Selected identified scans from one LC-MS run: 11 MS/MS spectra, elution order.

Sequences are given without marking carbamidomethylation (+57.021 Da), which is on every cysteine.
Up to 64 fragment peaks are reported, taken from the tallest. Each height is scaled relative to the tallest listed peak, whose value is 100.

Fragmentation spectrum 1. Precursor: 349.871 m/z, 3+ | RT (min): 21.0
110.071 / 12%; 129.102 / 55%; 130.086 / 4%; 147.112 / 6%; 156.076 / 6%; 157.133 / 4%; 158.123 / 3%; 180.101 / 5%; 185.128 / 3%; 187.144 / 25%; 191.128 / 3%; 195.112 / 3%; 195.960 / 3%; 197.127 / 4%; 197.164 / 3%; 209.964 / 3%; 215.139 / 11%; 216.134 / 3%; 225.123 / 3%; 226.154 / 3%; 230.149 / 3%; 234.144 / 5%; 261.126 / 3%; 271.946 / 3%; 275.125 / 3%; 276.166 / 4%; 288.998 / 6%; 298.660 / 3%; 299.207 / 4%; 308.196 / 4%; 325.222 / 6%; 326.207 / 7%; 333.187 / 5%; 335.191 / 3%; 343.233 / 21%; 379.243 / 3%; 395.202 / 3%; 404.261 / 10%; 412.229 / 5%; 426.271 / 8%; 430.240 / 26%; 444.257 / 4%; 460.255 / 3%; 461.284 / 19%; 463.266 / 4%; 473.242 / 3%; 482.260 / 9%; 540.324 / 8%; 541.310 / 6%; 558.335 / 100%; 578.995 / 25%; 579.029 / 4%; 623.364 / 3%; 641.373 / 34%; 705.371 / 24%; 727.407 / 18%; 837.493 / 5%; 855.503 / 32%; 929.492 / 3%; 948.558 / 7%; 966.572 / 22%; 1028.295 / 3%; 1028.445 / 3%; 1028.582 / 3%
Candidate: KTIM[+15.9949]PGTRK (0.99)
Intensity explained: 57%; Source protein: Four and a half LIM domains protein 2 (FHL2, Q14192); Order taken from the database: T7-R8
Ion assignments: y5 558.335; y1-H2O 129.102; y6-CH4SO 641.373; y8-CH4SO 855.503; y6 705.371; b3 343.233; y4 461.284; y3 404.261; y5-H2O 540.324; b4-CH4SO 426.271; b3-NH3 326.207; y5-NH3 541.310; b3-H2O 325.222; y1 147.112; b8-CH4SO 837.493; PGTR internal 412.229; y4-NH3 444.257; y1-NH3 130.086; b4-NH3 473.242; b2 230.149; y8^2+ 460.255

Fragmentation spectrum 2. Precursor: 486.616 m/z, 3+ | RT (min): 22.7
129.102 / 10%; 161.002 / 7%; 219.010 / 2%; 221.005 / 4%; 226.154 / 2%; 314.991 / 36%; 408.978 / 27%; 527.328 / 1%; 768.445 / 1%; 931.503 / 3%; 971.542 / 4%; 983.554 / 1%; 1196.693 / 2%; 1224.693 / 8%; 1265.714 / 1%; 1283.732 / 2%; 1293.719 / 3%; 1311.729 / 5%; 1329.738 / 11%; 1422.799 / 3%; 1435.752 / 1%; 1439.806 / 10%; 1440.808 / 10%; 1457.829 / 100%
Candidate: RLKEYHRLQSK (0.90)
Intensity explained: 54%; Source protein: Argininosuccinate synthase (ASS1, P00966); Order taken from the database: R1-E4, H6-R7, L8-Q9
Ion assignments: precursor 1457.829; y1-H2O 129.102; b9 1224.693; b10 1311.729; b10-H2O 1293.719; y7 931.503; y10-H2O 1283.732; a9 1196.693; b7 983.554; b4 527.328; y6 768.445

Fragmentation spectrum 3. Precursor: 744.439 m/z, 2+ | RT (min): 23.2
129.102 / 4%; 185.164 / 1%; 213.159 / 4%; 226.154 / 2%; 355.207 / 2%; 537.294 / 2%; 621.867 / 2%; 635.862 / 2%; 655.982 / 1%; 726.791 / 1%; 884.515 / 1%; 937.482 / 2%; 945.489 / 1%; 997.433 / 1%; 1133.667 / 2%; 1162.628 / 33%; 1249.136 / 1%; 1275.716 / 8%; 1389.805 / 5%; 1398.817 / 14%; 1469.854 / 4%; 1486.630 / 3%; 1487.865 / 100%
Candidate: VLLPKKTESHHKA (0.99)
Intensity explained: 85%; Order taken from the database: V1-L2, P4-K5, K6-H10
Ion assignments: precursor 1487.865; y10 1162.628; b12 1398.817; y11 1275.716; b2 213.159; b10 1133.667; y8 937.482; b11^2+ 635.862; y3 355.207; a2 185.164

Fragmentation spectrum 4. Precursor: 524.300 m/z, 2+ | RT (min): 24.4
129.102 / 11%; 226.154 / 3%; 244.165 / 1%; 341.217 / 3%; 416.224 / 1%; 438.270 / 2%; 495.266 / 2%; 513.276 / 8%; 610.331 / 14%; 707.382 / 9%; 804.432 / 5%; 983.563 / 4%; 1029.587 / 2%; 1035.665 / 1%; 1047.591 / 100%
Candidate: RTASPPPPPK (0.99)
Intensity explained: 96%; Source protein: Serine/arginine repetitive matrix protein 1 (SRRM1, Q8IYB3); Order taken from the database: R1-S4, P9-K10
Ion assignments: precursor 1047.591; b6 610.331; y1-H2O 129.102; b7 707.382; b5 513.276; b8 804.432; y3 341.217; y2-H2O 226.154; y4 438.270; b5-H2O 495.266; b4 416.224; y2 244.165

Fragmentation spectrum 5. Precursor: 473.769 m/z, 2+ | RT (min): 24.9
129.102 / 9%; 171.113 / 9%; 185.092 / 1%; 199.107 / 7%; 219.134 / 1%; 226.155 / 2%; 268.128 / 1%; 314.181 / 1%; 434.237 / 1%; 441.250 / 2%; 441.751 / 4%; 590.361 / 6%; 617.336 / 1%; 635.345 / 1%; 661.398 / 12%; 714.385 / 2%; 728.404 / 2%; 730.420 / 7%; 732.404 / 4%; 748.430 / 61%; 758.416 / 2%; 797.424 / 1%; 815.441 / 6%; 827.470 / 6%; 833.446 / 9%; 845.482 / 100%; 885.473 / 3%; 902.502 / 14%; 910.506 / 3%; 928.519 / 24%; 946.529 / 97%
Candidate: TPSASRKSL (0.99)
Intensity explained: 79%; Source protein: Nucleoporin NUP188 (NUP188, Q5SRE5); Order taken from the database: S5-K7
Ion assignments: y8 845.482; precursor 946.529; y7 748.430; y6 661.398; a2 171.113; y7-H2O 730.420; b2 199.107; y8-H2O 827.470; b8 815.441; y5 590.361; b7 728.404; y2 219.134; b8-H2O 797.424; PS internal 185.092; b3-H2O 268.128

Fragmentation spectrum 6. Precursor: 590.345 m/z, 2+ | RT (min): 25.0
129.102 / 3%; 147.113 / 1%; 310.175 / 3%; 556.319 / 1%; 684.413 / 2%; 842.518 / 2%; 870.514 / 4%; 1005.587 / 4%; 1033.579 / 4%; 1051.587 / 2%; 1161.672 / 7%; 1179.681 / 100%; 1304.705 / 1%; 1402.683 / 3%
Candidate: RVSNVKSVYK (0.90)
Intensity explained: 90%; Source protein: DNA replication licensing factor MCM4 (MCM4, P33991); Order taken from the database: R1-V5, S7-V8
Ion assignments: precursor 1179.681; a9 1005.587; b9 1033.579; b8 870.514; y1-H2O 129.102; y2 310.175; a8 842.518; b6 684.413; y1 147.113; b5 556.319

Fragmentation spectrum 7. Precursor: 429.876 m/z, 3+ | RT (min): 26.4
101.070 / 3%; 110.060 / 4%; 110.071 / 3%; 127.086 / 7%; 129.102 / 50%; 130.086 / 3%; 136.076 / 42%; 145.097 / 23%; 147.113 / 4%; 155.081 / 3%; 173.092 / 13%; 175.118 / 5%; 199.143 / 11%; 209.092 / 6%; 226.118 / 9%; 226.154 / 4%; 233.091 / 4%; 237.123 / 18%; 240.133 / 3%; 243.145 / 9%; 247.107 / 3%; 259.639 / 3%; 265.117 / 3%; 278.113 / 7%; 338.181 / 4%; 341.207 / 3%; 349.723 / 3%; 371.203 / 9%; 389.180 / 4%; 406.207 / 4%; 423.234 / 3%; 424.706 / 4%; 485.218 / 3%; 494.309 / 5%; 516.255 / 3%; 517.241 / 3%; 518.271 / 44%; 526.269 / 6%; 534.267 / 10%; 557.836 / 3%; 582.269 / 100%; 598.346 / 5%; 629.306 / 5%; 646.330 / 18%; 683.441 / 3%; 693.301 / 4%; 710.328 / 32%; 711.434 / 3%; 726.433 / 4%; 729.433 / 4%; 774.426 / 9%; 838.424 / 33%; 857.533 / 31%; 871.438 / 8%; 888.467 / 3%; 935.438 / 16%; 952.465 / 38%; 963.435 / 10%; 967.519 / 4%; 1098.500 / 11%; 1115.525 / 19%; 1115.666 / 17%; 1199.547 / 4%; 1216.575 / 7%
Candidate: ATYNKQPM[+15.9949]YR (0.99)
Intensity explained: 68%; Source protein: DNA (cytosine-5)-methyltransferase 3A (DNMT3A, Q9Y6K1); Order taken from the database: none
Ion assignments: y4 582.269; y4-CH4SO 518.271; immonium Y 136.076; y7 952.465; y6 838.424; y5 710.328; a2 145.097; y8 1115.525; y5-CH4SO 646.330; TY-CO internal 237.123; y7-NH3 935.438; b2 173.092; y8-NH3 1098.500; YNKQ internal 534.267; y6-CH4SO 774.426; NKQ internal 371.203; NK internal 243.145; QP internal 226.118; YN internal 278.113; y9 1216.575; y1 175.118; YNK internal 406.207; y9-NH3 1199.547; y2 338.181; y5-NH3 693.301; TY-H2O internal 247.107; y3 485.218; immonium Q 101.070; y7-CH4SO 888.467; b2-H2O 155.081; TY internal 265.117

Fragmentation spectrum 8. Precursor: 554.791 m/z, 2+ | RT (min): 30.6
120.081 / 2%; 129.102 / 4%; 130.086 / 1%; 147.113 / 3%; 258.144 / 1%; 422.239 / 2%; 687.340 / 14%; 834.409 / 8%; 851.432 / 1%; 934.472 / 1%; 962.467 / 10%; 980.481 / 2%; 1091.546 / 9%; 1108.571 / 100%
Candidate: RLNTSDFQK (0.90)
Intensity explained: 92%; Source protein: Proline-rich AKT1 substrate 1 (AKT1S1, Q96B36); Order taken from the database: R1-D6
Ion assignments: precursor 1108.571; b6 687.340; b8 962.467; b7 834.409; y1-H2O 129.102; y1 147.113; y3 422.239; immonium F 120.081; y2-NH3 258.144; a8 934.472; y1-NH3 130.086

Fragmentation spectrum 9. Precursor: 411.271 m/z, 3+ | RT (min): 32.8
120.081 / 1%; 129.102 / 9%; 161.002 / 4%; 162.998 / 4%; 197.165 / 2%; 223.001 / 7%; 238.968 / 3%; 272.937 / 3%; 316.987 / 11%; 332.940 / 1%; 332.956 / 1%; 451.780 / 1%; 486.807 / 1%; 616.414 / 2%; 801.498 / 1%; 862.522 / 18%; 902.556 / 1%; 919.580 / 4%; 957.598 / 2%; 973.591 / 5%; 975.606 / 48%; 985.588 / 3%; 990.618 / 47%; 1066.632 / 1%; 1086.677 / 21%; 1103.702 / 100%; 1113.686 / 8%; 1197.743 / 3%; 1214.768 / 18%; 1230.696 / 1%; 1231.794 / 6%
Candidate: KLAFRTLVRK (0.90)
Intensity explained: 59%; Source protein: tRNA-dihydrouridine(20a/20b) synthase [NAD(P)+]-like (DUS4L, O95620); Order taken from the database: F4-R5, T6-K10
Ion assignments: y9 1103.702; y8 990.618; y9-NH3 1086.677; y1-H2O 129.102; precursor 1231.794; y8-NH3 973.591; y7 919.580; y5 616.414; immonium F 120.081; y7-NH3^2+ 451.780; y7-NH3 902.556; y8-H2O^2+ 486.807

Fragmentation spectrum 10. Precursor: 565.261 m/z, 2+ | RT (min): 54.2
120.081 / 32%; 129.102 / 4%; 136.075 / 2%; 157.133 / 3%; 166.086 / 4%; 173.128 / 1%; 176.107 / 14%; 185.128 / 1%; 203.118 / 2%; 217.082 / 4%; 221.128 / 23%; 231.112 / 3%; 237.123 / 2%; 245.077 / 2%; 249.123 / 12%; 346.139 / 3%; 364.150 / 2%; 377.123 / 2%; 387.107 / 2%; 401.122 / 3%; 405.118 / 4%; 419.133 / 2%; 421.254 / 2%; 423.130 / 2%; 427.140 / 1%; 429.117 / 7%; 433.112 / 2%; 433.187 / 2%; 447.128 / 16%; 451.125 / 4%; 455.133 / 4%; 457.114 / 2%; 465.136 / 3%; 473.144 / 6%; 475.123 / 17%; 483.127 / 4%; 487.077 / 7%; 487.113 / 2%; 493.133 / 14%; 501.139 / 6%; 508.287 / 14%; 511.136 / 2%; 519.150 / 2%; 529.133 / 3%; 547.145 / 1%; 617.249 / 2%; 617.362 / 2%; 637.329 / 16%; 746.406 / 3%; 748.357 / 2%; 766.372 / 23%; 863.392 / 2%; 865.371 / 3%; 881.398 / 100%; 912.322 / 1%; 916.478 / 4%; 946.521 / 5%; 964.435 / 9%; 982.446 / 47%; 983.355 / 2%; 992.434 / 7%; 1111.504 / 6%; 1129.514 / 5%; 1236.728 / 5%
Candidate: FTDEESRVF (0.99)
Intensity explained: 63%; Source protein: Bcl-2-associated transcription factor 1 (BCLAF1, Q9NYF8); Order taken from the database: none
Ion assignments: y7 881.398; y8 982.446; immonium F 120.081; y6 766.372; a2 221.128; y5 637.329; y4 508.287; b2 249.123; b8 964.435; precursor 1129.514; TD internal 217.082; y1 166.086; b7 865.371; b2-H2O 231.112; b3-H2O 346.139; y7-H2O 863.392; y3 421.254; y6-H2O 748.357; b3 364.150; DE internal 245.077; b7^2+ 433.187

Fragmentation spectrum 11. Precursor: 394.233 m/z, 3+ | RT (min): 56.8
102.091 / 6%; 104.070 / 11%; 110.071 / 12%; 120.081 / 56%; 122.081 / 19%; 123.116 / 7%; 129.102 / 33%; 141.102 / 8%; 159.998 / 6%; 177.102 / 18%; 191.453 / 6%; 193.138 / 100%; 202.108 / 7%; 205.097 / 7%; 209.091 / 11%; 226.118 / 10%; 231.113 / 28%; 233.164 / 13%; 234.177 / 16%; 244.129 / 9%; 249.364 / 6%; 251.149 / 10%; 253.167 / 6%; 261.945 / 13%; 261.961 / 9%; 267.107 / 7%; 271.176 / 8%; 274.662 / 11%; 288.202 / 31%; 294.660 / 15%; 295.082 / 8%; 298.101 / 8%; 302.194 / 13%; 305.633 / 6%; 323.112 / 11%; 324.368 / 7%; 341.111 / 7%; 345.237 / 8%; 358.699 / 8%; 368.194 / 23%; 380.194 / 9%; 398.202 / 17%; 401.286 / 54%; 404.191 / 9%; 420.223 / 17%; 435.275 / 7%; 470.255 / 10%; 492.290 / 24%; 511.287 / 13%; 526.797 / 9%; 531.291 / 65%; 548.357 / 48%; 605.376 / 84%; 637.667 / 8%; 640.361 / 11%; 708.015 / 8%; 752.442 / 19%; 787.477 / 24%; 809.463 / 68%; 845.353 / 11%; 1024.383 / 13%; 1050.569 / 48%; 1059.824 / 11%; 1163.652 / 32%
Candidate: KDKGFGFIRL (0.99)
Intensity explained: 33%; Source protein: Non-POU domain-containing octamer-binding protein (NONO, Q15233); Order taken from the database: R9-L10
Ion assignments: y5 605.376; y7 809.463; immonium F 120.081; y3 401.286; y4 548.357; y2 288.202; y6 752.442; b2-H2O 226.118; b2 244.129; y9^2+ 526.797; y2-NH3 271.176

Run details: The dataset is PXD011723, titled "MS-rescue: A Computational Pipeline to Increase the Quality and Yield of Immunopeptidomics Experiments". Sampled organism(s): Homo sapiens. Detergent lysis, W6/32 anti-HLA class I immunoprecipitation, acid elution, reversed-phase prefractionation pooled into two fractions (odd/even), nano-UPLC-MS/MS on Orbitrap Fusion Lumos, unspecific cleavage, label-free. Peptides analyzed as is, no protease digest. Instrument used: Orbitrap Fusion Lumos.